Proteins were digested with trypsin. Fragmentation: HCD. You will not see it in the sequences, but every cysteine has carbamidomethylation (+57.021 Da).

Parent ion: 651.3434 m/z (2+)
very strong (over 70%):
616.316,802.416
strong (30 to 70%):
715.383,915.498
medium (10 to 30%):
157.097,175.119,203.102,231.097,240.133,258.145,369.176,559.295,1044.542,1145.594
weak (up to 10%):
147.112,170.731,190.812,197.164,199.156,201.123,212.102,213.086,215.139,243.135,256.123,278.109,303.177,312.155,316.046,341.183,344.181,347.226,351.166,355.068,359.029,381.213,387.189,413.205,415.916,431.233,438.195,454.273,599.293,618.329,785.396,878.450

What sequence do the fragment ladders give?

For precursor m/z 651.3434 and charge 2+: neutral mass 1300.672 Da.

y series (read from the C-terminus; start 19.018, water plus a proton):
y1 175.119: +156.101 = R
y2 303.177: +128.058 = Q
y3 431.233: +128.056 = Q
y4 559.295: +128.062 = Q
y5 616.316: +57.021 = G
y6 715.383: +99.067 = V
y7 802.416: +87.033 = S
y8 915.498: +113.082 = L/I
y9 1044.542: +129.044 = E
y10 1145.594: +101.052 = T
The gap from the last y ion to the whole peptide (MH+) is 156.09, which corresponds to maybe R, or G + V; order not shown

b ions: N-terminus first, starting mass one proton (1.007):
b? 157.097: +156.090 = maybe R, or G + V; order not shown
b? 258.145: +101.048 = T
b? 387.189: +129.044 = E

Result: <156.090>TELSVGQQQR, incomplete where a mass is shown. I and L are not distinguished.

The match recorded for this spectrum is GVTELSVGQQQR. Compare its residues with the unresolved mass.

- GV: calculated 156.090, observed 156.090
Whole peptide: calculated 1300.674 Da, measured 1300.672.

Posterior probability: 0.99
Fragment annotation: y7 at 802.416, y5 at 616.316, y8 at 915.498, y6 at 715.383, int TE at 231.097, b3 at 258.145, b3-H2O at 240.133, y10 at 1145.594, b4-H2O at 369.176, y1 at 175.119, int TE-CO at 203.102, y9 at 1044.542, b2 at 157.097, y4 at 559.295, int TE-H2O at 213.086, y5-NH3 at 599.293, int VT at 201.123, y7-NH3 at 785.396, int EL-CO at 215.139, b4 at 387.189, y2 at 303.177, y3 at 431.233, int TEL at 344.181, int EL at 243.135